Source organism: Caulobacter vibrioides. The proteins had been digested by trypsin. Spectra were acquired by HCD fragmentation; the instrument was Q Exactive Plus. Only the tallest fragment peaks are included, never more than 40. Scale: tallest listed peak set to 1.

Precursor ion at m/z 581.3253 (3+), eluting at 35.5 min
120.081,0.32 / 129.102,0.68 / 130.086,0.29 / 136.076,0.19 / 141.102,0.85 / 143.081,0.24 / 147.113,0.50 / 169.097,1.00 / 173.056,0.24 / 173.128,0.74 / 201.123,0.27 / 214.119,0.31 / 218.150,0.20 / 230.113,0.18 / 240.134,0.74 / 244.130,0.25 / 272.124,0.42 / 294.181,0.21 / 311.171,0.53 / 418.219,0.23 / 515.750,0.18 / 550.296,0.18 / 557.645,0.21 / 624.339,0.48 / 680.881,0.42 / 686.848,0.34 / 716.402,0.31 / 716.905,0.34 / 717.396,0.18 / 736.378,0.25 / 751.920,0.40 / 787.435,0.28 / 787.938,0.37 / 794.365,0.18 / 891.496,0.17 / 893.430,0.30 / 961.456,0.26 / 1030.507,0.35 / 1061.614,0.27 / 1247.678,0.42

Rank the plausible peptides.
#1 APAAALGEGLYRPGSLAK | 99%

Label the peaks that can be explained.
147.11 (y1); 218.15 (y2); 891.50 (y8); 1061.61 (y10); 1247.68 (y12); 624.34 (y12²⁺); 680.88 (y13²⁺); 716.40 (y14²⁺); 751.92 (y15²⁺); 787.44 (y16²⁺); 557.65 (y17³⁺); 169.10 (b2); 240.13 (b3); 311.17 (b4); 129.10 (y1-H2O); 130.09 (y1-NH3); 201.12 (y2-NH3); 141.10 (a2); 143.08 (int. AA); 214.12 (int. AAA); 136.08 (imm Y); 716.91 (y14²⁺ isotope); 787.94 (y16²⁺ isotope)
Likely co-fragmented peptide: DGVVTQLHVEDAGQFK (3+), giving 173.06 (b2); 272.12 (b3); 294.18 (y2); 550.30 (y5); 794.37 (y7); 893.43 (y8)